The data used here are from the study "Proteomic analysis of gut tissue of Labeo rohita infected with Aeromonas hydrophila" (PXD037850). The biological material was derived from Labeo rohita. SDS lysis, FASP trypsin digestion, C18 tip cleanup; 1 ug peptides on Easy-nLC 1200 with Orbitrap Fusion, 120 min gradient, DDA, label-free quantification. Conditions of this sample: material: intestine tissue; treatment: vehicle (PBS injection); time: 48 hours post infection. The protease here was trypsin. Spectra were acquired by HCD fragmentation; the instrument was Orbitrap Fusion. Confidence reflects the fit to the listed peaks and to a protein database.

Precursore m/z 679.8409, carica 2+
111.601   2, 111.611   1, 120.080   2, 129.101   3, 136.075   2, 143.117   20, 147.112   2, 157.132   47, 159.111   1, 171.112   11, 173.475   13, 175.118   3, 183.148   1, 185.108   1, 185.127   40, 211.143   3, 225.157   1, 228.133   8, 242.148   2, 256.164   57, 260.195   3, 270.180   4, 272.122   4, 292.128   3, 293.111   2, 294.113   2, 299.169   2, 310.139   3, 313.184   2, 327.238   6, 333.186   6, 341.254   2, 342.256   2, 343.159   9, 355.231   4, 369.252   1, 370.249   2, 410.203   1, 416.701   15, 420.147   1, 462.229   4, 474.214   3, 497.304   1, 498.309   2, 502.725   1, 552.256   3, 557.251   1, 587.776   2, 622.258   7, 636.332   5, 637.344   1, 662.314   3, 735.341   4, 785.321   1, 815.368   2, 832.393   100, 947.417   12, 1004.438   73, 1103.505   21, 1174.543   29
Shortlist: {"AIAVGDPLC(cam)EGTR": "very strong"}
Modifications: carbamidomethylation on C9
Elemental formula: C56H95N17O20S
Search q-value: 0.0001
Source protein: 4-trimethylaminobutyraldehyde dehydrogenase (ROHU_014846, A0A498NRW6)
Protein's organism: Labeo rohita
Observed mass: 1357.667 Da
Labelled peaks: y1 at 175.118, y3 at 333.186, y4 at 462.229, y5 at 622.258, y6 at 735.341, y7 at 832.393, y7^2 at 416.701, y8 at 947.417, y8^2 at 474.214, y9 at 1004.438, y9^2 at 502.725, y10 at 1103.505, y10^2 at 552.256, y11 at 1174.543, y11^2 at 587.776, b2 at 185.127, b3 at 256.164, b4 at 355.231, y7-NH3 at 815.368, a2 at 157.132, a4 at 327.238, int AV-CO at 143.117, int AV at 171.112, int PL-CO at 183.148, int PL at 211.143, int AVG at 228.133, int VGD at 272.122, int AVGD at 343.159